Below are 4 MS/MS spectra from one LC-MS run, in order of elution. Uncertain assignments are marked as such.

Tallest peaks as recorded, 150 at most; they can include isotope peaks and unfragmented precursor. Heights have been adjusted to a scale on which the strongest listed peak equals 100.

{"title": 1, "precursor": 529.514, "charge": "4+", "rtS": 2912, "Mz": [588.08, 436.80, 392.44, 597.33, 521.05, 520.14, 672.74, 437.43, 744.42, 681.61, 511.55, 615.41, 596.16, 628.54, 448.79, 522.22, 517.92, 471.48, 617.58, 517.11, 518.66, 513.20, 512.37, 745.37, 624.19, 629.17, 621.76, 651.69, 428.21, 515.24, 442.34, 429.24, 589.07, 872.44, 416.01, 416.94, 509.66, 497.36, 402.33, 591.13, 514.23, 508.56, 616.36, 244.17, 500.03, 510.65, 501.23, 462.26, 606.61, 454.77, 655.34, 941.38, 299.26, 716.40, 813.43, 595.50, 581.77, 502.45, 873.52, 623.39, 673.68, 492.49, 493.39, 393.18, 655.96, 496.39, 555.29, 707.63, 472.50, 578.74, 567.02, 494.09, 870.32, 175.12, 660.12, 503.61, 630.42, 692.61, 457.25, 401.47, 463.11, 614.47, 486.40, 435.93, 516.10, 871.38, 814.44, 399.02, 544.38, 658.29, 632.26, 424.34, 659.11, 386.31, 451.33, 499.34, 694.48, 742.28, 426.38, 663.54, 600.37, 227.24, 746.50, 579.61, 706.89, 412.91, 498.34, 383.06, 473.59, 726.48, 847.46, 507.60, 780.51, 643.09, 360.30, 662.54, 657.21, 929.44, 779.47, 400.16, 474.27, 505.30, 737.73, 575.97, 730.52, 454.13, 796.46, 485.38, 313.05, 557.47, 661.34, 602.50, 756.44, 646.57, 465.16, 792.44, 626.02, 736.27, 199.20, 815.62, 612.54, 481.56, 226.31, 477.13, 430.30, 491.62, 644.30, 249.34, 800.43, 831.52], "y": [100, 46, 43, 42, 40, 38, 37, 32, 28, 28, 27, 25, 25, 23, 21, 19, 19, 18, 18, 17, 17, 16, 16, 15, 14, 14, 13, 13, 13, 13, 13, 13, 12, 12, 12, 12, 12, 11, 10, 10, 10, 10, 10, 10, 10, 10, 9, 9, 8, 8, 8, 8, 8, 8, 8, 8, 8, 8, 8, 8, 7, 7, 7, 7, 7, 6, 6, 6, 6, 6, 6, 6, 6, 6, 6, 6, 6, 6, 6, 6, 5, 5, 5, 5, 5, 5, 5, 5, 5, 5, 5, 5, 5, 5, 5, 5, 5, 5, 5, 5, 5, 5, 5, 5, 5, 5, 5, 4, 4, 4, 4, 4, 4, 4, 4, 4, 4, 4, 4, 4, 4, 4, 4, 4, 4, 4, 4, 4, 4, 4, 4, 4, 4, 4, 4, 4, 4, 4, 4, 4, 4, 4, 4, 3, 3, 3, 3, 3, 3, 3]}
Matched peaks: no assignments
Best match: no reliable match
Observed mass: 2114.027 Da

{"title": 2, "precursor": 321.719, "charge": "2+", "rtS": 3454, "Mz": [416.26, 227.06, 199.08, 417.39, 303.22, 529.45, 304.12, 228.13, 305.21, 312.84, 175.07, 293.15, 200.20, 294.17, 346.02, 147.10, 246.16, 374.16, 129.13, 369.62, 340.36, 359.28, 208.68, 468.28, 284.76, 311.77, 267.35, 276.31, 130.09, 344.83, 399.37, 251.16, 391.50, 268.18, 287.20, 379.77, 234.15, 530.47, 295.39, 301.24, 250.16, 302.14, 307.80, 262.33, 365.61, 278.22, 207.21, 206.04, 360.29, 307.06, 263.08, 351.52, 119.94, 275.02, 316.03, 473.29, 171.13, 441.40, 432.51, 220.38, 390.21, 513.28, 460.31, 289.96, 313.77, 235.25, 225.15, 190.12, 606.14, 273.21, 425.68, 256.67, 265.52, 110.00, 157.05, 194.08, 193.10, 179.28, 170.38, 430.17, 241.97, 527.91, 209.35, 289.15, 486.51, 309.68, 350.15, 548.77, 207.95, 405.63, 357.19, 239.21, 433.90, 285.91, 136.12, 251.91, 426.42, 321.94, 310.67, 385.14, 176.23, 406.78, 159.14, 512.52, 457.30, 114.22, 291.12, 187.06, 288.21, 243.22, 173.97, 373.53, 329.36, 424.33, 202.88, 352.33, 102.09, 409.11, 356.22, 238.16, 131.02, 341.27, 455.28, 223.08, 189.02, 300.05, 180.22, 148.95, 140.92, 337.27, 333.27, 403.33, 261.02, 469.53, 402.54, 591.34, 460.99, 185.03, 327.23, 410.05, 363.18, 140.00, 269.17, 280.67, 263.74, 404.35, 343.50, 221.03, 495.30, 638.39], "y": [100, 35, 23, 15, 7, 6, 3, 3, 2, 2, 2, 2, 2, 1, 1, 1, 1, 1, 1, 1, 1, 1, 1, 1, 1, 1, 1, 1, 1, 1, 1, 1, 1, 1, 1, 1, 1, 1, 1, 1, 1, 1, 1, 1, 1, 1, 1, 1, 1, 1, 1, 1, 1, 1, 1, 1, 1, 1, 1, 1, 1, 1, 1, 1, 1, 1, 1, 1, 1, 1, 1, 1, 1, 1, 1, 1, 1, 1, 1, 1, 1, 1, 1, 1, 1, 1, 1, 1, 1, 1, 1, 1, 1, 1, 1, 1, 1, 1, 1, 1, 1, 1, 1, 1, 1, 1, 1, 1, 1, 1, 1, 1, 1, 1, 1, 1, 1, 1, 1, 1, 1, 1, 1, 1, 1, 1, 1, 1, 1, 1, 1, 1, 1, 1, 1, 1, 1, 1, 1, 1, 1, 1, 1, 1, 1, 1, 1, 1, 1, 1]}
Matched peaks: no assignments
Best match: not identified
Observed mass: 641.423 Da

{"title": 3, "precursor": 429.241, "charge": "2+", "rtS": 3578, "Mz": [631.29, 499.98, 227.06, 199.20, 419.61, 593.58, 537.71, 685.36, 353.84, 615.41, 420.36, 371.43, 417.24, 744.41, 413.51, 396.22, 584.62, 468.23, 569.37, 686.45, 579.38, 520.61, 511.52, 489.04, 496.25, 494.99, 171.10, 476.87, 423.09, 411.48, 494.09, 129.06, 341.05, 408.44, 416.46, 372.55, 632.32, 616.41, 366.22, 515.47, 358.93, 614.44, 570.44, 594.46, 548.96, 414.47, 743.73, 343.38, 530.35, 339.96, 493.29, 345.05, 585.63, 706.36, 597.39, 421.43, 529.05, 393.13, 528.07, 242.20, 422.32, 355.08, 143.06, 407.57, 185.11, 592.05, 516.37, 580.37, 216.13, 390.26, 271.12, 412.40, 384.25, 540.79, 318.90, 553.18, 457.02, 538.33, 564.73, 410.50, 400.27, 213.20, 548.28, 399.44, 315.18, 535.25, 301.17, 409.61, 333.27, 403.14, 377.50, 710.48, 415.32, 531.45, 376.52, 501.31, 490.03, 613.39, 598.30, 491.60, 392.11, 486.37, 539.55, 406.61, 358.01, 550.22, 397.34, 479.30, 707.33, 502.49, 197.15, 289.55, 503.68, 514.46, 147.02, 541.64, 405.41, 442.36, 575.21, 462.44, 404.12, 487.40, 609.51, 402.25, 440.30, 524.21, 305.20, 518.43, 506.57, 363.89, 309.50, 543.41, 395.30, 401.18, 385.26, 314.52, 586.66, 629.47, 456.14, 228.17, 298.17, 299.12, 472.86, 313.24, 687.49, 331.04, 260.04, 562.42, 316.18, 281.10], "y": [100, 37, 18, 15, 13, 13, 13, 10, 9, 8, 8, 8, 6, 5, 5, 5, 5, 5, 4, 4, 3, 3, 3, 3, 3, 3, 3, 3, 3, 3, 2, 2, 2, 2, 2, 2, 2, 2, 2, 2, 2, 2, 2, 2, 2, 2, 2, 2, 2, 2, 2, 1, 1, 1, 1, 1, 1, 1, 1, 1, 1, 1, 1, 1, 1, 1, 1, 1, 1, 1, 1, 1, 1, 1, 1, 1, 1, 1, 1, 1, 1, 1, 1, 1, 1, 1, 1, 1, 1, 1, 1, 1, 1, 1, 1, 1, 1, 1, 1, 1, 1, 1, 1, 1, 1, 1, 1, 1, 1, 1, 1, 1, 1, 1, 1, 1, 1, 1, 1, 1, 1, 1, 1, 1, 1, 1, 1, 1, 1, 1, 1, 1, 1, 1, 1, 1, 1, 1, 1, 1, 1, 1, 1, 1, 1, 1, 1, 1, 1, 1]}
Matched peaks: no assignments
Best match: none found
Observed mass: 856.467 Da

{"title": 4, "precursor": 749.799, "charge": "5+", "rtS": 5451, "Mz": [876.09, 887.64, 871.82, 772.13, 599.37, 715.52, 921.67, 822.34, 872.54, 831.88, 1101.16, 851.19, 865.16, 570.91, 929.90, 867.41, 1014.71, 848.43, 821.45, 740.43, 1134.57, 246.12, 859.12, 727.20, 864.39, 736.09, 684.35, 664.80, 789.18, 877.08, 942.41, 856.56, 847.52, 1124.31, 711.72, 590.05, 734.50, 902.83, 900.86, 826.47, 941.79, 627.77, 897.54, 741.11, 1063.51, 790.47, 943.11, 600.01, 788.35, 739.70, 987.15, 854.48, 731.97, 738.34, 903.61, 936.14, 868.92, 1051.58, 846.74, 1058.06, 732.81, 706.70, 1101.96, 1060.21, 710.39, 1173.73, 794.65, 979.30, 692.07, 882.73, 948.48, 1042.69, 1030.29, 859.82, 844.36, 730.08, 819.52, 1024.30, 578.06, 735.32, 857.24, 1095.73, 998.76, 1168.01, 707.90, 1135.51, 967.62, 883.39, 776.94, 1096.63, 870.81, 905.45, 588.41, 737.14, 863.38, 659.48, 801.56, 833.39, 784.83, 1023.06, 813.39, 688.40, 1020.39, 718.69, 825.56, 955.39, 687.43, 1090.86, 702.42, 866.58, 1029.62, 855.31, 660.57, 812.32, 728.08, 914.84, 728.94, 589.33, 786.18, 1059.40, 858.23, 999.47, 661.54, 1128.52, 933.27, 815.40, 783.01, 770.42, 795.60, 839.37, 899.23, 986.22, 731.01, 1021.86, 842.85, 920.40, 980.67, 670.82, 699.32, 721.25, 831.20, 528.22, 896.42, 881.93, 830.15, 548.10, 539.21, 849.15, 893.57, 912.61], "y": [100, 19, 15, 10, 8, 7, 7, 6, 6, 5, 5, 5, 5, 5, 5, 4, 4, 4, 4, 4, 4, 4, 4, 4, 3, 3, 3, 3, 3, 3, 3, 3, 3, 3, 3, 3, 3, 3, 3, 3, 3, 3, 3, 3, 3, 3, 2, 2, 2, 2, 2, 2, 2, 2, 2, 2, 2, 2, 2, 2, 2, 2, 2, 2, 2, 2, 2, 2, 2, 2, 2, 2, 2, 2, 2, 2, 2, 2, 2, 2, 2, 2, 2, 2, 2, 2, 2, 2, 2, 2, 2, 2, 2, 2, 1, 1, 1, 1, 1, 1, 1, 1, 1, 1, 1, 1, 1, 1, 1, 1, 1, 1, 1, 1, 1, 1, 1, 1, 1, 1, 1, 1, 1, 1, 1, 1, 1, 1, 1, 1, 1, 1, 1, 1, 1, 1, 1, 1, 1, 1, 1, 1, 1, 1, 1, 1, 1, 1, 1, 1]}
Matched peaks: no assignments
Best match: none found
Observed mass: 3743.959 Da

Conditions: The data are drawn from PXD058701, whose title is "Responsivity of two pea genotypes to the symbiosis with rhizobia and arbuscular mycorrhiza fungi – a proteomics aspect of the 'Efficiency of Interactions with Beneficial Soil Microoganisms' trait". Sample: Lathyrus oleraceus. The study compares root proteome responses of a highly symbiotically responsive pea genotype (k-8274) and a low-responsive genotype (k-3358) grown in non-sterile soil. Plants were left uninoculated, given mineral nitrogen, inoculated with rhizobia, or co-inoculated with rhizobia and arbuscular mycorrhizal fungi, and roots were harvested after four weeks. This deposit holds only a subset of runs (control and rhizobia plus AMF). Roots ground frozen, phenol extraction with methanol/ammonium acetate precipitation, TCEP/iodoacetamide, trypsin digestion, C18 stage-tip cleanup; label-free nanoLC (PepMap C18) DDA on LTQ-Orbitrap XL. The digestion used trypsin. The data were collected using CID fragmentation. Expect fragment mass errors of up to 0.5 m/z.